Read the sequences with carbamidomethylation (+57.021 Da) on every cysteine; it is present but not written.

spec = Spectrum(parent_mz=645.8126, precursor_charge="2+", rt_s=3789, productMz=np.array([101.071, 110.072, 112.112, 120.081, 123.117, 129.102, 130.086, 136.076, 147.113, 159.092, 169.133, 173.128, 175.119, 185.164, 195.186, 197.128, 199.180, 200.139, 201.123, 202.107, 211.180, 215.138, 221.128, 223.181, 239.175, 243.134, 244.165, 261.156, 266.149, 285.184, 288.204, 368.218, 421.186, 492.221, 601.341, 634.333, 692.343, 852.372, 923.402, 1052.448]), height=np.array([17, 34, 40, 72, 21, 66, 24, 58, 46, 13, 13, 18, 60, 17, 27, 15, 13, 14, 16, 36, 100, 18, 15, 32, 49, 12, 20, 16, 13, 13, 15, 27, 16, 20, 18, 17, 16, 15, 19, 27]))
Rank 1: (+26)-VLEACSIACNK (confidence 85%)
Mods: an acetaldehyde adduct on the N-terminus
Theoretical neutral mass: 1289.6108 Da
Precursor mass error: -0.1 ppm
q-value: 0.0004
Protein match: Serine hydroxymethyltransferase, cytosolic (Shmt1, P50431)
Position in protein: 370-380
Protein's organism: Mus musculus
Neutral mass: 1289.611 Da
Identified fragments: 129.10 (y(1)-H2O); 130.09 (y(1)-NH3); 147.11 (y(1)); 211.18 (a(2)); 239.18 (b(2)); 261.16 (y(2)); 368.22 (b(3)); 421.19 (y(3)); 492.22 (y(4)); 692.34 (y(6)); 852.37 (y(7)); 923.40 (y(8)); 1052.45 (y(9))

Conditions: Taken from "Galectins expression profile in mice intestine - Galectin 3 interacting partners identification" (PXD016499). The sample under study is from Mus musculus. Sample conditions: strain: C57BL/6; material: jejunum enterocytes. Proteins were proteolysed with trypsin. Fragmented using HCD.